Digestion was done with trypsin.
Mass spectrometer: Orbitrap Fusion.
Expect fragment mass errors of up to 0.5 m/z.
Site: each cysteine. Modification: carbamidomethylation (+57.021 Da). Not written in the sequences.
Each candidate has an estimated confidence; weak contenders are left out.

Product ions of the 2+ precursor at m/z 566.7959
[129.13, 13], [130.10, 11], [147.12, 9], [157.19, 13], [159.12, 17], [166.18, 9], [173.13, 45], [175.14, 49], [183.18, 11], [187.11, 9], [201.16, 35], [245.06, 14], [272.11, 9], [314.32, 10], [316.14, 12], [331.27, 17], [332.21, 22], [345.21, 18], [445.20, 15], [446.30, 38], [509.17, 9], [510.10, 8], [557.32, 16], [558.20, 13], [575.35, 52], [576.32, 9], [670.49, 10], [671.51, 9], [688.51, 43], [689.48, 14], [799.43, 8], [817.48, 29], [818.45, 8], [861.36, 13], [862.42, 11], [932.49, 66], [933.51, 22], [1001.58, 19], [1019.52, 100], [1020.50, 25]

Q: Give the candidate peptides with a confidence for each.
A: ISDEIETGLR (confidence 99%)

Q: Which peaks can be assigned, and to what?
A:
157.19 y(1)-18
173.13 a(2)
175.14 y(1)
183.18 b(2)-18
201.16 b(2)
316.14 b(3)
345.21 y(3)
445.20 b(4)
446.30 y(4)
557.32 y(5)-18
575.35 y(5)
576.32 y(5) M+1
688.51 y(6)
689.48 y(6) M+1
799.43 y(7)-18
817.48 y(7)
818.45 y(7) M+1
932.49 y(8)
933.51 y(8) M+1
1019.52 y(9)
1020.50 y(9) M+1

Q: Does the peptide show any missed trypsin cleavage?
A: Zero missed sites.

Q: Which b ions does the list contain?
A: b2, b3 and b4.